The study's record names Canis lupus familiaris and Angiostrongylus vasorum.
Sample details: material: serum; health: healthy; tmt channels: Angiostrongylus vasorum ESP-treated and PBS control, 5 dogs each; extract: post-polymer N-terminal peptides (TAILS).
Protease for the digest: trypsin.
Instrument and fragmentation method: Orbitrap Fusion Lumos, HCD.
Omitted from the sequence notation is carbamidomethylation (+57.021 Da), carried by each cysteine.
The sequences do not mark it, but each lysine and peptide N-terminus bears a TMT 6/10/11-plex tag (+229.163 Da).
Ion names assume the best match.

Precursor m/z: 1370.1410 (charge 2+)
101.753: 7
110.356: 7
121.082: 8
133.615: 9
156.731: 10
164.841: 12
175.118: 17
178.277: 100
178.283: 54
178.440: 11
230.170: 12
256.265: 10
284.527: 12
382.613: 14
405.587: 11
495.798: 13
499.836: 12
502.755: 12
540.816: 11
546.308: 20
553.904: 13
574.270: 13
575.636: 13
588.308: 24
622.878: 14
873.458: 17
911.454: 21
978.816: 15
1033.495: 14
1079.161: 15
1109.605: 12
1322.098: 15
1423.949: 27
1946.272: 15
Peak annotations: 175.118 (y1), 230.170 (cleaved tag), 546.308 (b3), 588.308 (y5), 873.458 (b6), 1033.495 (b7)
Peptide: TNTNVNCPIECFM[+15.9949]PLDVQADR (prob. 0.85); or something unlisted (prob. 0.15)
Precursor error: +0.3 ppm
Explained intensity: 18%
Neutral mass: 2738.267 Da
Residues the ladder does not order: T1-T3, N4-N6, P8-D16, V17-D20